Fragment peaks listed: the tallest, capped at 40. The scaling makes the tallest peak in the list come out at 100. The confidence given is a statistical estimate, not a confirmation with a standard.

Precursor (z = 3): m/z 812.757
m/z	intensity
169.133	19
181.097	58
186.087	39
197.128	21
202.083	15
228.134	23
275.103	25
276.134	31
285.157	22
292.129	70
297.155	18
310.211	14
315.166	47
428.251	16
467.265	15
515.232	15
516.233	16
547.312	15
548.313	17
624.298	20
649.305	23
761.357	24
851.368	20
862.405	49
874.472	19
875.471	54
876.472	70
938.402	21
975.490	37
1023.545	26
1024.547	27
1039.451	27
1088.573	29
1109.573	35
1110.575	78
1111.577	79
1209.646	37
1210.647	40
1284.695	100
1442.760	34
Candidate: YQNSLIFQGTPVLITHFNTDK
ID confidence: high, 90%
Modifications: none | Share of listed intensity explained: 36% | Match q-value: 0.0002 | Order taken from the database: Y1-Q2, N3-Q8, G9-T10, P11-V12, F17-K21
Peaks accounted for: y5 at 624.30, y6 at 761.36, y7 at 862.41, y8 at 975.49, y9 at 1088.57, y11 at 1284.70, y13 at 1442.76, b2 at 292.13, b2-17 at 275.10, NSL-18 internal at 297.16, PVL internal at 310.21, NSL internal at 315.17, NSLI internal at 428.25

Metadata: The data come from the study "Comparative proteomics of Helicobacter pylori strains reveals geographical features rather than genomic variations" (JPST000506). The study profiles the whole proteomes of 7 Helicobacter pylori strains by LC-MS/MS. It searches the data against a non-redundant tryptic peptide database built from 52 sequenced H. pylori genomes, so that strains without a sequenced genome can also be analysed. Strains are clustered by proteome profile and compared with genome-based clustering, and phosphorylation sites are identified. Sample conditions: organism: Helicobacter pylori. For digestion, trypsin was used.